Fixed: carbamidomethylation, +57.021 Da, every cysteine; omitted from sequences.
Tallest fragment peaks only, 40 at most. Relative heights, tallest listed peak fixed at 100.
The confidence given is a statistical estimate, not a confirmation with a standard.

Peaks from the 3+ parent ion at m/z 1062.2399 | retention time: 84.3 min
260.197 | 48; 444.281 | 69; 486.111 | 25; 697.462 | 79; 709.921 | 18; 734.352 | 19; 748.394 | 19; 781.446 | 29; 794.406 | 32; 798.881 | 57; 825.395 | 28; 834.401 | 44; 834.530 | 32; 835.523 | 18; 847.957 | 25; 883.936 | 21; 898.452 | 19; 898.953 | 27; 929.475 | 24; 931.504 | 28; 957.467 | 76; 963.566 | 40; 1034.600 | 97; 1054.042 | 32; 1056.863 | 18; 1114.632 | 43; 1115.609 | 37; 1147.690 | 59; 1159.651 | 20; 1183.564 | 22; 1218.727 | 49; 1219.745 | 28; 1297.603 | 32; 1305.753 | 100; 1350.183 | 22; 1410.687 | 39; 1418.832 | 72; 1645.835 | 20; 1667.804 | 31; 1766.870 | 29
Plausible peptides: {"IVTVEDHYPEGGLGEAVLSAIAEHPNLILK": "very high, 99%"}
Mods: none
Formula: C144H230N36O45
Precursor error: +5.1 ppm
Backbone bonds with an ion: 18 of 29
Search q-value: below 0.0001
Organism: Nasonia vitripennis
Measured neutral mass: 3183.698 Da
Residues whose order the peaks leave open: I1-H7, P9-E10, P25-N26, L29-K30
What each peak is: 1305.753 -> y12, 1034.600 -> y9, 697.462 -> y6, 957.467 -> b8, 1418.832 -> y13, 1147.690 -> y10, 798.881 -> b15^2, 1218.727 -> y11, 260.197 -> y2, 834.401 -> b16^2, 1114.632 -> y22^2, 963.566 -> y8, 1410.687 -> b13, 794.406 -> b7, 1297.603 -> b12, 834.530 -> y7, 1667.804 -> b16, 1766.870 -> b17, 825.395 -> b16-H2O^2, 929.475 -> a8, 1350.183 -> b26^2, 1183.564 -> b10, 883.936 -> b17^2, 734.352 -> b14^2, 709.921 -> y13^2

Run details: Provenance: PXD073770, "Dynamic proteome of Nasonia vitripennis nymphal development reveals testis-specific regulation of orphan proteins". The sample originates from Nasonia vitripennis. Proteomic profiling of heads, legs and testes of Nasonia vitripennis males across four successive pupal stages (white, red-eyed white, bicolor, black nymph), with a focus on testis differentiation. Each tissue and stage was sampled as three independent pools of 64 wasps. The sample was digested using trypsin. The instrument used was Q Exactive HF.